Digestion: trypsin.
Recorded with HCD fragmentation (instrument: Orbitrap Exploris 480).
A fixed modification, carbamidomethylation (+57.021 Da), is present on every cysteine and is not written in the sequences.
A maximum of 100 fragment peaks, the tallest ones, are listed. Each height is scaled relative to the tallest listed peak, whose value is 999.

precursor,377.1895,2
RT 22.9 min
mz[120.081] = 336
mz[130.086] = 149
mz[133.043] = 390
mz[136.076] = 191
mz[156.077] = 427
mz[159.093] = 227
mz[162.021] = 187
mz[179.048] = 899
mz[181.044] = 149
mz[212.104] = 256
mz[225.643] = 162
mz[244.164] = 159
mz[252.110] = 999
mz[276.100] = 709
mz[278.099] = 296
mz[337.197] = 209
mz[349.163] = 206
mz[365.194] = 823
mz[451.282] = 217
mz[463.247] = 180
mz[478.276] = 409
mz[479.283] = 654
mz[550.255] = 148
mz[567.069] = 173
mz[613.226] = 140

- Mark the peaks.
  179.048 (y1), 276.100 (y2), 252.110 (b3), 365.194 (b4), 478.276 (b5), 337.197 (a4), 133.043 (Imm-C(cam))

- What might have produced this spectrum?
    GGHILPC (prob. 0.95)

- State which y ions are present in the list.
  y1 and y2.

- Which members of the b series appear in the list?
  b3, b4 and b5.

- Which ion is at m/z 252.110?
  That peak, m/z 252.110, is b3: the first 3 residues (GGH), charge 1+.

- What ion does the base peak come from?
  The peak at m/z 252.110 is assigned to b3, which represents the first 3 residues (GGH), charge 1+.